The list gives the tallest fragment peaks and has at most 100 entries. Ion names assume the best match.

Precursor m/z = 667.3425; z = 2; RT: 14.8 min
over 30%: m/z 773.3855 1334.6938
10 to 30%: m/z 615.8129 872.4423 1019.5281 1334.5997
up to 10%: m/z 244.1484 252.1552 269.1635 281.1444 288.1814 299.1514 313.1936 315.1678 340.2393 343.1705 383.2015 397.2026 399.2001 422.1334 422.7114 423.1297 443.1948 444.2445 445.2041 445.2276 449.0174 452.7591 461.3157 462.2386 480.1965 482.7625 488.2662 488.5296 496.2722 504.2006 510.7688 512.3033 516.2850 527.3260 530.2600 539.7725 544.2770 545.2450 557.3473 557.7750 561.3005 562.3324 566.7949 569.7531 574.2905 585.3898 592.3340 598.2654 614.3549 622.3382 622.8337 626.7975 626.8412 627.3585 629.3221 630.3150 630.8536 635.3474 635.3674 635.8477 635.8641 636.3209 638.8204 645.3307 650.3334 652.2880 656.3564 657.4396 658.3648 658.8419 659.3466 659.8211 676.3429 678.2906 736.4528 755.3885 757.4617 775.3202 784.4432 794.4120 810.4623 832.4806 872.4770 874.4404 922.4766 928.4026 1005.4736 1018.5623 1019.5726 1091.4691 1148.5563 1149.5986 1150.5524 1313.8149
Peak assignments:
m/z 512.3033: y4
m/z 773.3855: y6 +C(+57.02)T
m/z 872.4423: y7 +V
m/z 1019.5281: y8 +F
m/z 1148.5563: y9 +E
m/z 315.1678: b2 +K(+57.02)E
m/z 462.2386: b3 +F
m/z 561.3005: b4 +V
m/z 445.2041: b3-NH3
m/z 544.2770: b4-NH3
m/z 1005.4736: b8-NH3
m/z 658.8419: p-NH3 2+
Match: K(+57.02)EFVC(+57.02)TVTHR
Assignment confidence: about even, 60%
Alternatives: (+57.02)-KEFVC(+57.02)TVTHR (less likely, 25%)
The site of the modification is ambiguous.
Observed mass: 1332.670 Da

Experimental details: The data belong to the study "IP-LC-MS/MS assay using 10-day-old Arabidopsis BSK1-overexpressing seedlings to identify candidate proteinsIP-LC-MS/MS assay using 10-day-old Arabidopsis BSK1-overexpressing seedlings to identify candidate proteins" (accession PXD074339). The biological material was derived from Arabidopsis thaliana. The study seeks proteins that interact with the kinase BSK1 in Arabidopsis. Experimental condition: material: seedlings; time: 10 days; extract: anti-GFP immunoprecipitation. Protease: trypsin. Spectra from timsTOF Pro, fragmentation method CID.